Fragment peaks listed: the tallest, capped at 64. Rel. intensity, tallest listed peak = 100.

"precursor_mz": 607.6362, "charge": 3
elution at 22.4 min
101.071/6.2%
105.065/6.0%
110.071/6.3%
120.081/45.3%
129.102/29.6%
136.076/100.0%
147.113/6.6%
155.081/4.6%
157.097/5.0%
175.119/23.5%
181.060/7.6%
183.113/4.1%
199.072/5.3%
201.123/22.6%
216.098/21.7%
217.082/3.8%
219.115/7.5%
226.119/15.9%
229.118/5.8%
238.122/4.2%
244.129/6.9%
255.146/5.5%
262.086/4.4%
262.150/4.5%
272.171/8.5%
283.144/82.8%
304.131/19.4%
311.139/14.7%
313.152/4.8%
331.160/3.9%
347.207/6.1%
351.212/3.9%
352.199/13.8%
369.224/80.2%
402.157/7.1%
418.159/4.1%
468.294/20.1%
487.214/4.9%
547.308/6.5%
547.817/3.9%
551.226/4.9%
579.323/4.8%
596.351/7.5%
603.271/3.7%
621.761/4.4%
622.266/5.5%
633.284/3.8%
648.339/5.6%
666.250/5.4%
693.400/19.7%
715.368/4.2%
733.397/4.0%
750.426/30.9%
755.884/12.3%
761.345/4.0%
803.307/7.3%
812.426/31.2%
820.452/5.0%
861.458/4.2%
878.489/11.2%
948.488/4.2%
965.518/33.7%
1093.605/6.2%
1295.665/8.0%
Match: YFSQSDKSQGPQVPPR (near certain, 99%)
PTMs: none | Molecular formula: C80H121N23O26 | Monoisotopic mass: 1819.8853 Da | Cleavages seen: 12 of 15 | Observed mass: 1819.887 Da | Order not fixed by the main ion series: Y1-F2, S3-Q4, S5-D6
What each peak is:
175.119,y1
272.171,y2
369.224,y3
468.294,y4
596.351,y5
693.400,y6
347.207,y6++
750.426,y7
878.489,y8
965.518,y9
1093.605,y10
547.308,y10++
1295.665,y12
648.339,y12++
755.884,y14++
311.139,b2
255.146,y2-NH3
351.212,y3-H2O
352.199,y3-NH3
579.323,y5-NH3
733.397,y7-NH3
861.458,y8-NH3
948.488,y9-NH3
283.144,a2
155.081,internal-GP
216.098,internal-SQ
226.119,internal-PQ
244.129,internal-DK
313.152,internal-SDK-H2O
331.160,internal-SDK
418.159,internal-SQSD
101.071,imm(Q)
120.081,imm(F)
136.076,imm(Y)

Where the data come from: Recorded for this sample: run type: standard. Fragmentation technique: HCD. These are synthetic peptides, not a digest.